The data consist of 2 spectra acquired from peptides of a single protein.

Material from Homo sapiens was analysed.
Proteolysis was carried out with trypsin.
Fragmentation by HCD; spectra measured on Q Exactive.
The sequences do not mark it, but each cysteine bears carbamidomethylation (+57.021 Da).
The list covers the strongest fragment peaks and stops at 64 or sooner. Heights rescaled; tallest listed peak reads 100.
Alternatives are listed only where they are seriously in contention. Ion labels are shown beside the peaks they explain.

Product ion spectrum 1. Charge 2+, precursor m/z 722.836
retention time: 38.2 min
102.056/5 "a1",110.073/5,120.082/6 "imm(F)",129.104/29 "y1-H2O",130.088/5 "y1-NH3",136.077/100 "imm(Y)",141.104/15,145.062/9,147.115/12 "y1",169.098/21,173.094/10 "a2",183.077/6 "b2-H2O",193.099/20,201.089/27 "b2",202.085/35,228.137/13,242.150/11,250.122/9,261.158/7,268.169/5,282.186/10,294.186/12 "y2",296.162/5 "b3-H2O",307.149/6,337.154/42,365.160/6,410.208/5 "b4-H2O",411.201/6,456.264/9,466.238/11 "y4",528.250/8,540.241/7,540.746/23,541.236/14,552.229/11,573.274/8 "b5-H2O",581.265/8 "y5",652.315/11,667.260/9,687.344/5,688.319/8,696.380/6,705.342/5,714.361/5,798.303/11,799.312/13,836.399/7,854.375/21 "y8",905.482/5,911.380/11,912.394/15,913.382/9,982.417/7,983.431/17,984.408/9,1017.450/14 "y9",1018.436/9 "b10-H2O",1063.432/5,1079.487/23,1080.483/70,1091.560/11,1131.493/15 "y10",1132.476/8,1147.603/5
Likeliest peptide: EAINYMAADGDFK [near certain, 99%]

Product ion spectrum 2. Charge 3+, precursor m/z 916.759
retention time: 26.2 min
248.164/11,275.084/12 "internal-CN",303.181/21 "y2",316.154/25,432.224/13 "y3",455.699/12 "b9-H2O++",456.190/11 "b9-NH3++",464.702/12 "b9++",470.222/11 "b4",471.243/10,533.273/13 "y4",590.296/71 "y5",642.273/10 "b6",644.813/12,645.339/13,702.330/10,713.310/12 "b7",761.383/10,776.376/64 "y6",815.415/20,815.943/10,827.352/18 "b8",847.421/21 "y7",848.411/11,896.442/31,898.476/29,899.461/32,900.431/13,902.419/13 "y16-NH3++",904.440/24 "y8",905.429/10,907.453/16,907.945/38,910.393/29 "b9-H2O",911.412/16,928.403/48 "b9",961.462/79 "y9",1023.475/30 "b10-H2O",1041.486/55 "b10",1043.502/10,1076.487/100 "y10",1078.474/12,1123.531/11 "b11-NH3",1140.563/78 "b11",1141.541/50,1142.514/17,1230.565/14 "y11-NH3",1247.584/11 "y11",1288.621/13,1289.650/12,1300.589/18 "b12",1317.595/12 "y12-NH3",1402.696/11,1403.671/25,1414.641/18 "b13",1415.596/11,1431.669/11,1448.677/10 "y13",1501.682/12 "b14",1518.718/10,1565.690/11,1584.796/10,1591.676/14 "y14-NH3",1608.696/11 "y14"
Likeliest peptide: FNAHGDANTIVCNSK(carb)DGGAWGTEQR [very likely, 90%]

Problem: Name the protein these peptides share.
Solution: Galectin-1 (LGALS1, P09382).

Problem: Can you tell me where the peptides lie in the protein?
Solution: FNAHGDANTIVCNSKDGGAWGTEQR (50-74), EAINYMAADGDFK (116-128).

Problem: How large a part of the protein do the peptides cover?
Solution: Residues covered: 38; residues in the protein: 135; coverage: 28%.